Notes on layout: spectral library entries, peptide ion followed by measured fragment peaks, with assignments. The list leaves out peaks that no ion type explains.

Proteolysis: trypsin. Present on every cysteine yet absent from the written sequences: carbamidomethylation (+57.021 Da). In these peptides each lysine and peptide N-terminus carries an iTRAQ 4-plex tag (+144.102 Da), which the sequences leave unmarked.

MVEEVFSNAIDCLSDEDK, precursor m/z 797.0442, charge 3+
	86.096 -> I=100 imm(L/I)
	87.055 -> I=13 imm(N)
	120.081 -> I=82 imm(F)
	133.043 -> I=10 imm(C(cam))
	273.119 -> I=13 internal-SNA
	276.152 -> I=15 b1
	291.215 -> I=79 y1
	375.221 -> I=8 b2
	406.241 -> I=25 y2
	504.257 -> I=17 b3
	517.273 -> I=10 y3-H2O
	535.282 -> I=16 y3
	633.304 -> I=72 b4
	650.307 -> I=13 y4
	732.371 -> I=92 b5
	737.338 -> I=47 y5
	850.418 -> I=13 y6
	879.438 -> I=14 b6
	1125.468 -> I=34 y8
	1151.559 -> I=13 b9
Match confidence: high

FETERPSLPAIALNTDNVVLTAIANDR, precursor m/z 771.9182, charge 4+
	86.096 -> I=100 imm(L/I)
	87.055 -> I=11 imm(N)
	175.119 -> I=45 y1
	475.223 -> I=32 y4
	588.304 -> I=33 y5
	636.839 -> I=73 b10²⁺
	659.345 -> I=34 y6
	693.380 -> I=69 b11²⁺
	728.897 -> I=98 b12²⁺
	760.390 -> I=58 y7
	785.446 -> I=13 b13²⁺
	842.462 -> I=16 b14²⁺
	873.473 -> I=45 y8
	972.533 -> I=41 y9
	1007.510 -> I=16 b17²⁺
Match confidence: high

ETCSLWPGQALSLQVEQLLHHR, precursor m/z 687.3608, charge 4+
	84.044 -> I=7 imm(E-H2O)
	86.096 -> I=35 imm(L/I)
	101.071 -> I=11 imm(Q)
	102.055 -> I=2 imm(E)
	110.071 -> I=6 imm(H)
	155.081 -> I=7 internal-PG
	159.092 -> I=100 imm(W)
	173.128 -> I=2 internal-SL-CO
	175.119 -> I=13 y1
	186.087 -> I=3 internal-GQ
	201.123 -> I=3 internal-SL
	242.149 -> I=2 internal-LQ
	257.125 -> I=13 internal-GQA
	274.152 -> I=4 b1
	283.139 -> I=20 internal-PGQ
	312.178 -> I=14 y2
	329.181 -> I=2 internal-SLQ
	354.177 -> I=17 internal-PGQA
	375.200 -> I=2 b2
	449.236 -> I=19 y3
	535.228 -> I=4 b3
	562.322 -> I=14 y4
	604.252 -> I=23 b4-H2O
	622.263 -> I=23 b4
	675.400 -> I=6 y5
	680.374 -> I=4 y11²⁺
	707.350 -> I=7 a5
	717.332 -> I=31 b5-H2O
	735.343 -> I=25 b5
	736.917 -> I=3 y12²⁺
	803.460 -> I=3 y6
	864.964 -> I=3 y15²⁺
	913.495 -> I=8 y16²⁺
	914.003 -> I=13 y16²⁺ iso1
	932.499 -> I=9 y7
	1159.617 -> I=4 y9
	1359.723 -> I=3 y11
Match confidence: high